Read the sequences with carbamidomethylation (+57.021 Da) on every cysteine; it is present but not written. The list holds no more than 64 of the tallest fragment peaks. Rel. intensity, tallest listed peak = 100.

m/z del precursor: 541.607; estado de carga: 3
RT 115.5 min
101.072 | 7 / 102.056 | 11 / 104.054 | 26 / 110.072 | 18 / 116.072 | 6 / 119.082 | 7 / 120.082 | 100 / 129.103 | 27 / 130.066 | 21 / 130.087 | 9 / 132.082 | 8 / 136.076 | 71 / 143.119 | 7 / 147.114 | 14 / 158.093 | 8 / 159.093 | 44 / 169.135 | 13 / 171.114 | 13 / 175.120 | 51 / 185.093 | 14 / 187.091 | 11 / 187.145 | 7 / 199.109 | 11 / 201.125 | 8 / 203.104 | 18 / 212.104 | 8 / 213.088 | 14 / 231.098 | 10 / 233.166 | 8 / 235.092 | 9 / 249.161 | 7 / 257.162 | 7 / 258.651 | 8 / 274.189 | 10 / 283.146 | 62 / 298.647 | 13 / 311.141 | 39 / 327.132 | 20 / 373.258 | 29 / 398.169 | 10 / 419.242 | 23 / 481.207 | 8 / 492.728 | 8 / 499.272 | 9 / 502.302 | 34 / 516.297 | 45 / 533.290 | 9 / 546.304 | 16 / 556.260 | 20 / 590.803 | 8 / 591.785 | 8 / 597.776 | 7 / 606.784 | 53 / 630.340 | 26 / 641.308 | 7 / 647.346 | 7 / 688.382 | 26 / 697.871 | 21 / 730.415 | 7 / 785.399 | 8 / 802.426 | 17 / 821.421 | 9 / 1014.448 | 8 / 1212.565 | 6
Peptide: FYIPDNANWEVVR (prob. 99%)
Elemental formula: C76H107N19O21
Share of listed intensity explained: 50%
Bond coverage: 7 of 12
Precursor neutral mass: 1621.799 Da
Order taken from the database: F1-Y2, I3-A7
Fragment annotation: 102.056 [immonium E], 120.082 [immonium F], 136.076 [immonium Y], 158.093 [y1-NH3], 159.093 [immonium W], 175.120 [y1], 185.093 [int PD-CO], 213.088 [int PD], 257.162 [y2-NH3], 274.189 [y2], 283.146 [a2], 311.141 [b2], 327.132 [int PDN], 373.258 [y3], 398.169 [int PDNA], 502.302 [y4], 591.785 [y10-NH3++], 688.382 [y5], 785.399 [y6-NH3], 802.426 [y6]

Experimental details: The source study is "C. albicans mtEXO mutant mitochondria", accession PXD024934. The biological material was derived from Candida albicans. Sample conditions: material: isolated mitochondria; extract: FASP trypsin digest. Cleavage enzyme: trypsin. MS/MS on LTQ Orbitrap Elite, fragmentation by HCD.